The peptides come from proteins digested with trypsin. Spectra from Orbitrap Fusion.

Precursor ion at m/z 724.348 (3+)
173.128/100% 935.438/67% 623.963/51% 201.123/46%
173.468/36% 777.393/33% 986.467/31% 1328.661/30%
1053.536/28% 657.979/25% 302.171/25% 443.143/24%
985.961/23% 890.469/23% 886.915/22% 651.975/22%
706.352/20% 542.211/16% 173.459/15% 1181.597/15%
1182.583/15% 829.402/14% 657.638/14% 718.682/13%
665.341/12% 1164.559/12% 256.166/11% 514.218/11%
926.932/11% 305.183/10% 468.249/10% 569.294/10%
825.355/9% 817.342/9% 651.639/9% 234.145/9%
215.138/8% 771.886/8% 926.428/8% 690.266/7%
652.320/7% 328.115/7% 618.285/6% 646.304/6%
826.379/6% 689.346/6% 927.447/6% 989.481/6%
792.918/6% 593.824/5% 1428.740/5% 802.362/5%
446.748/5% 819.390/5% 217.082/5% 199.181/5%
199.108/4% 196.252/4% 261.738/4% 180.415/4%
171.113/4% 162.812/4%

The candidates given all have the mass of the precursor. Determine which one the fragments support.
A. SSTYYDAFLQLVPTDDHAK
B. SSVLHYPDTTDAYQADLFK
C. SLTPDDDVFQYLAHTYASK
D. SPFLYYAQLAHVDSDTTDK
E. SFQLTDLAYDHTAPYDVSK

Choose C, SLTPDDDVFQYLAHTYASK. Matched b and y ions by option: 0 for A, 0 for B, 17 for C, 0 for D and 2 for E.

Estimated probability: 0.99
Peak assignments: int(TP-CO) = 171.113, a2 = 173.128, int(TP) = 199.108, b2 = 201.123, int(LT) = 215.138, y2 = 234.145, b3 = 302.171, y3 = 305.183, int(PDD) = 328.115, int(PDDD) = 443.143, y4 = 468.249, int(PDDDV) = 542.211, y5 = 569.294, y16(3+) = 623.963, y6 = 706.352, precursor-NH3(3+) = 718.682, y13(2+) = 771.886, y7 = 777.393, b8-H2O = 825.355, y14(2+) = 829.402, y15(2+) = 886.915, y8 = 890.469, y16-H2O(2+) = 926.428, y16-NH3(2+) = 926.932, y16(2+) = 935.438, y17(2+) = 985.961, y17(2+) 13C = 986.467, y9 = 1053.536, y10-NH3 = 1164.559, y10 = 1181.597, y11 = 1328.661